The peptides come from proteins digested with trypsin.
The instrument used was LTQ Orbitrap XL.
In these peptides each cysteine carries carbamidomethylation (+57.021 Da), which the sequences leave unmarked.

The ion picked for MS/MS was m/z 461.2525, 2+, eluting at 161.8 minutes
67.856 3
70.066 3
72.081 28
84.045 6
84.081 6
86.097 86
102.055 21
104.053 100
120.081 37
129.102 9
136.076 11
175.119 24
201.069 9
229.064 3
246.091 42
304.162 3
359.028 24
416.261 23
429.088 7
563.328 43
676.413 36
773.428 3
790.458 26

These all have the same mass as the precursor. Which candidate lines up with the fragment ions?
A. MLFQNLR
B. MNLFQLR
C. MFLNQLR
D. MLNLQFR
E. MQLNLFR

Answer: B
The matched b and y ions number 2 for A, 6 for B, 3 for C, 3 for D and 2 for E.

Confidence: very strong
Marked peaks:
Imm-Q-NH3 84.045
Imm-L/I 86.097
Imm-M 104.053
Imm-F 120.081
y1+ 175.119
b2-NH3+ 229.064
b2+ 246.091
y3+ 416.261
y4+ 563.328
y5+ 676.413
y6-NH3+ 773.428
y6+ 790.458